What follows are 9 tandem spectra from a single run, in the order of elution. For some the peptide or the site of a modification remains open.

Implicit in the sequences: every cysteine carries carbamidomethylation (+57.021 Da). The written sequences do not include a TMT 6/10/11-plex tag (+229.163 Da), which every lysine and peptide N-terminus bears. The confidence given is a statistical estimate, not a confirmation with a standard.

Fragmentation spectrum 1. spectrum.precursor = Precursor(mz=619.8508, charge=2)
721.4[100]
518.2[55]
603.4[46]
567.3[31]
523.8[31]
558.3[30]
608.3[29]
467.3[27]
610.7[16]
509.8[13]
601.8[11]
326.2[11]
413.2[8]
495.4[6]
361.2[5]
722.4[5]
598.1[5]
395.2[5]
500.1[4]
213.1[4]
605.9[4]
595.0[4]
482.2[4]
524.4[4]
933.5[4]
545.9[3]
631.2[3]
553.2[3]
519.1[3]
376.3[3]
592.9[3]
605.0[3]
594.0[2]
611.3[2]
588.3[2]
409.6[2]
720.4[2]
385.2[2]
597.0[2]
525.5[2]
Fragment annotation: 518.2 = y5, 631.2 = y6 +L, 495.4 = b2 +QH, 608.3 = b3 +L, 721.4 = b4 +L, 933.5 = b6 +PD, 523.8 = b7 2+ +L, 567.3 = b8 2+ +S, 500.1 = y5-H2O, 467.3 = a2, 610.7 = precursor-H2O 2+, 519.1 = y5 isotope, 722.4 = b4 isotope
Leading candidate: QHLLPDLSS (confidence 99%)

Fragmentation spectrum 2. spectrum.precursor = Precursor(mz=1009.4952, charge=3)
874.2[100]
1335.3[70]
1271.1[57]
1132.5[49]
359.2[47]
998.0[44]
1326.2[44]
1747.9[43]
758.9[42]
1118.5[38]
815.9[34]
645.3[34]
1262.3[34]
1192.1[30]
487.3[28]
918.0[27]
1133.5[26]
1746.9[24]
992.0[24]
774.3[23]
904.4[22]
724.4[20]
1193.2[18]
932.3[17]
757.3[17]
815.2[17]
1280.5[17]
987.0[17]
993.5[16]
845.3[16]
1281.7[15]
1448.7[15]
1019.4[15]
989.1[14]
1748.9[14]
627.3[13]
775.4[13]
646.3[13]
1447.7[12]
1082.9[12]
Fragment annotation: 359.2 = y3 +PSR, 487.3 = y4 +Q, 645.3 = y6 +GT, 774.3 = y7 +E, 845.3 = y8 +A, 932.3 = y9 +S, 1019.4 = y10 +S, 1280.5 = y13 +SSS, 757.3 = b5, 904.4 = b6 +F, 1132.5 = b9 +GGN, 1447.7 = b12 +PFA, 724.4 = b12 2+, 1746.9 = b15 +SLV, 874.2 = b15 2+, 918.0 = b16 2+ +S, 627.3 = y6-H2O, 1082.9 = b20-H2O 2+ or b20-NH3 2+, 646.3 = y6 isotope, 775.4 = y7 isotope, 1133.5 = b9 isotope
Leading candidate: AAQEQFGGNPFASLVSSSSSAEGTQPSR (confidence 90%)

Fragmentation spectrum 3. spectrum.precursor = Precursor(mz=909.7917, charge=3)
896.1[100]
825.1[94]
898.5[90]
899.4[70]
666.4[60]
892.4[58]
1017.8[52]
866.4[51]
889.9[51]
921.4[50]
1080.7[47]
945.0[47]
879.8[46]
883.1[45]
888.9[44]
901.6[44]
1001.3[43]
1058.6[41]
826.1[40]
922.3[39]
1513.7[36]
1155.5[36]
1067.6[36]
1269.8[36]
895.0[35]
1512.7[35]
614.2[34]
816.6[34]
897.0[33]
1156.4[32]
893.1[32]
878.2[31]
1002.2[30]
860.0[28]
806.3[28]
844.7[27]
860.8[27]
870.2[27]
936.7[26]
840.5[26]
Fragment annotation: 614.2 = y4, 840.5 = y6 +LI, 1067.6 = y8 +NL, 825.1 = y13 2+, 806.3 = b5, 921.4 = b6 +N(+0.98), 666.4 = b10 2+, 1001.3 = b16 2+
Leading candidate: VVTNYN(+0.98)SAHDQNSNLLIEYFR (confidence 20%); or VVTNYNSAHDQNSN(+0.98)LLIEYFR (confidence 20%); or VVTNYNSAHDQN(+0.98)SNLLIEYFR (confidence 10%); or anything else (confidence 50%)
The peaks do not settle the modification site.

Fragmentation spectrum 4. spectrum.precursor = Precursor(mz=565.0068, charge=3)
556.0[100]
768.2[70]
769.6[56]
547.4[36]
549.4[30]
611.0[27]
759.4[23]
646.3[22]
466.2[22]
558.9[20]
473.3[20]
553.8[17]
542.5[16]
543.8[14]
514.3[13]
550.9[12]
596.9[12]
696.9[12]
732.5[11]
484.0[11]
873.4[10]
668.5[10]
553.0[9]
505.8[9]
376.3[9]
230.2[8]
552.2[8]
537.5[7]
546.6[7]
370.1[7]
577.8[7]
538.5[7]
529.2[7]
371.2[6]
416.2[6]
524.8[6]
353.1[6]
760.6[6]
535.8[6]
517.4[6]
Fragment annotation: 376.3 = y1 +K, 696.9 = y8 2+, 517.4 = b3 +AES, 646.3 = b4 +E, 759.4 = b5 +I, 873.4 = b6 +N, 558.9 = precursor-H2O 3+
Leading candidate: AESEINSKK (confidence 35%); or AAFIGIGLPEPK and a sodium ion in place of a proton (+21.982 Da), position not fixed by the fragments (confidence 15%); or anything else (confidence 50%)
The evidence is split between these peptides.

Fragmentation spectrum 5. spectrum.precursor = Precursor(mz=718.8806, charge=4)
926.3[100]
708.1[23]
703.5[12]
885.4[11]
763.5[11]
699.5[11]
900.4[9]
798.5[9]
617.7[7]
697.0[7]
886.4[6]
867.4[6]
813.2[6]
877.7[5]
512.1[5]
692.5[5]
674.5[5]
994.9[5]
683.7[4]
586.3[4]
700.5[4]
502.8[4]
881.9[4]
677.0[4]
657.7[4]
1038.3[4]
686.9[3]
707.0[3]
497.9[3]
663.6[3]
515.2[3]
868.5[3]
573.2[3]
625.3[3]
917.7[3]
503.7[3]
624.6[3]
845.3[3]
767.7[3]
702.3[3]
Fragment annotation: no ion series assigned
Leading candidate: unidentified

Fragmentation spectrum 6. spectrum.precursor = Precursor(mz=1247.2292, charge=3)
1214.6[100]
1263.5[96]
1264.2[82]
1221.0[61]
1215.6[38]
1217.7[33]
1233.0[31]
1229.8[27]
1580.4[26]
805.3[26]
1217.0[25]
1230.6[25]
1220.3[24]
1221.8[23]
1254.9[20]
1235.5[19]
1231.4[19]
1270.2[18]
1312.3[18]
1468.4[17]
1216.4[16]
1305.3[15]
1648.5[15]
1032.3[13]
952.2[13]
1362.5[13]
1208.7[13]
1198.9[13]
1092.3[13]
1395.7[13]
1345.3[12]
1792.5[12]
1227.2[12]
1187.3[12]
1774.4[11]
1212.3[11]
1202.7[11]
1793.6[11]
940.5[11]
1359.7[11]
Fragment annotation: no ion series assigned
Leading candidate: unidentified

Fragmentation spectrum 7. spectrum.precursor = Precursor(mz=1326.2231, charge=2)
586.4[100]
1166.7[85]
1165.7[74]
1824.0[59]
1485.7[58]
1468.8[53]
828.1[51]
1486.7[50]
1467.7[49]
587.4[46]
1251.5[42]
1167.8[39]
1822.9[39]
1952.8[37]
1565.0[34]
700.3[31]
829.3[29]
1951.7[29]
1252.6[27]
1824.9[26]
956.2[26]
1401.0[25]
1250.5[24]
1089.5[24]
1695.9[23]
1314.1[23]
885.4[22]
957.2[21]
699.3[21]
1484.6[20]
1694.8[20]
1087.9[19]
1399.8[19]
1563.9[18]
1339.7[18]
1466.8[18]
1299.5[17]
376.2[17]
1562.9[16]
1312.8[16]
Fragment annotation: 376.2 = y1 +K, 586.4 = y3 +PL, 699.3 = y4 +L, 1165.7 = y8, 1312.8 = y9 +F, 1399.8 = y10 +S, 1562.9 = y11 +Y, 700.3 = b4, 828.1 = b5 +Q, 885.4 = b6 +G, 956.2 = b7 +A, 1250.5 = b9 +MY, 1484.6 = b11 +SF, 1822.9 = b14 +PQI, 1466.8 = b11-H2O, 1467.7 = b11-NH3, 587.4 = y3 isotope, 829.3 = b5 isotope, 1468.8 = b11-NH3 isotope
Leading candidate: CNPVQGAMYSFPQIQLPLK as its M+2 isotope (confidence 98%)

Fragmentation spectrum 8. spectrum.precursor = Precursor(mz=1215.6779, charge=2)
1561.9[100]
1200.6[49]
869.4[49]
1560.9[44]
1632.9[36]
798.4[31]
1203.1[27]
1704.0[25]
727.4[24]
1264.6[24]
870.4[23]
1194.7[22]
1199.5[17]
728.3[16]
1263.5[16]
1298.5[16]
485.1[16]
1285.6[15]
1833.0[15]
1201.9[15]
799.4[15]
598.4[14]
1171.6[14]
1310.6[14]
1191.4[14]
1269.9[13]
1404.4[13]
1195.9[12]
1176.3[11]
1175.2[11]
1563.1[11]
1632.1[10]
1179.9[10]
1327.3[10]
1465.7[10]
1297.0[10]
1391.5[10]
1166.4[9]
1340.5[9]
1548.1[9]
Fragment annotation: 1166.4 = y11, 1263.5 = y12 +P, 1560.9 = y15 +PSL, 598.4 = b4, 727.4 = b5 +E, 798.4 = b6 +A, 869.4 = b7 +A, 799.4 = b6 isotope, 870.4 = b7 isotope
Leading candidate: AALLEAAPSLPSGFVVLASCAR as its M+1 isotope (confidence 90%)

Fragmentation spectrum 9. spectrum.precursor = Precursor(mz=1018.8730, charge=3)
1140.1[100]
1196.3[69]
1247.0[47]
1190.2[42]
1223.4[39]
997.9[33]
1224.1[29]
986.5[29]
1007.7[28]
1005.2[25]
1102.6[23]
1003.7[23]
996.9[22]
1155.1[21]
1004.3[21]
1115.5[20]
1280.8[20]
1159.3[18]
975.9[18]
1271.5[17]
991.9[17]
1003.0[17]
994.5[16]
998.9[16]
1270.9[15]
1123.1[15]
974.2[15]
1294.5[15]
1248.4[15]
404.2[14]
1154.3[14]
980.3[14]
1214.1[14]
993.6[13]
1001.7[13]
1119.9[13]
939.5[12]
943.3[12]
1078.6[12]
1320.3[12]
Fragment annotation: 943.3 = y8, 1196.3 = y22 2+, 1247.0 = y23 2+ +T, 1248.4 = b22 2+
Leading candidate: GGSMTAELGVGFALRAVNERVQQSVAR and a sodium ion in place of a proton (+21.982 Da), position not fixed by the fragments (confidence 40%); or anything else (confidence 60%)

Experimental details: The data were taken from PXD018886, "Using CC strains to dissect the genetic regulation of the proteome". Sample origin: Mus musculus. Liver proteomes from male and female mice of 58 Collaborative Cross inbred strains were profiled to study genetic and sex regulation of protein abundance and map protein QTLs. Samples were multiplexed in twelve TMT11plex sets with a pooled reference channel, each fractionated before LC-MS/MS. The protease used was trypsin. Fragmentation was carried out by CID, with Orbitrap Fusion Lumos as the instrument. Fragment tolerance: 0.5 m/z.